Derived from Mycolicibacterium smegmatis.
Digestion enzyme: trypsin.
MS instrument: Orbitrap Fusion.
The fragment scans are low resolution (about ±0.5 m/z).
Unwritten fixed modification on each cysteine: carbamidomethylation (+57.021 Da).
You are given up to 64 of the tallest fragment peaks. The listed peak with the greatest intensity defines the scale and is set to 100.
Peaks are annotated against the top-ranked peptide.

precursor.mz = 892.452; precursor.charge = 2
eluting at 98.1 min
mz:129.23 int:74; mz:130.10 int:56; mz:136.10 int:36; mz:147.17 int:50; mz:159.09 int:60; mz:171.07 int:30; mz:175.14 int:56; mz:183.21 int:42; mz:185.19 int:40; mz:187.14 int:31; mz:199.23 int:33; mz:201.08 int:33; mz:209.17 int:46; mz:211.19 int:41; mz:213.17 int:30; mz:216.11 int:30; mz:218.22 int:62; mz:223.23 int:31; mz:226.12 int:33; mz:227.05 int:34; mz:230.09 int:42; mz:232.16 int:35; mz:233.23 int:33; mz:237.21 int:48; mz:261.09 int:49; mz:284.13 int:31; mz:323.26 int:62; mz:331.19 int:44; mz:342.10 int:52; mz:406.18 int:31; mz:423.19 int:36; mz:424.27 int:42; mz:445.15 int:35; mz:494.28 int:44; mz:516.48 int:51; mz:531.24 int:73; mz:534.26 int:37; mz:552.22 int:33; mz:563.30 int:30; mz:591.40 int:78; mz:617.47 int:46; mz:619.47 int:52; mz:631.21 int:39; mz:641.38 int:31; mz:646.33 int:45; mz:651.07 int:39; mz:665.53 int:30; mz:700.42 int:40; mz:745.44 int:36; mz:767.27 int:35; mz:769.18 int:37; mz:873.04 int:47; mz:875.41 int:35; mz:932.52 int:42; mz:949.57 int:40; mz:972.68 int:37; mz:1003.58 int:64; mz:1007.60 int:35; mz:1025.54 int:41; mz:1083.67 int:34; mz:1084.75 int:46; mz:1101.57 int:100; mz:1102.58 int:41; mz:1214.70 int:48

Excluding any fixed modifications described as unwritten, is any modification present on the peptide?
No, nothing to report.

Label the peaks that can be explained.
- 175.14: y1+ +R
- 232.16: y2+ +G
- 531.24: y4+ +LW
- 646.33: y5+ +D
- 745.44: y6+ +V
- 972.68: y8+ +QV
- 1101.57: y9+ +E
- 1214.70: y10+ +I
- 227.05: b2+ +EP
- 552.22: b5-H2O+
- 665.53: b6-H2O+
- 159.09: immonium W
- 1102.58: y9+ 13C

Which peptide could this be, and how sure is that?
EPNTQIEQVVDLWGR 0.99

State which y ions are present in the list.
y1, y2, y4, y5, y6, y8, y9 and y10.

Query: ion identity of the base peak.
The signal at m/z 1101.57 corresponds to y9+, namely the last 9 residues (EQVVDLWGR), charge 1+.

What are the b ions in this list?
b2.

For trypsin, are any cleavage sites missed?
No missed cleavages.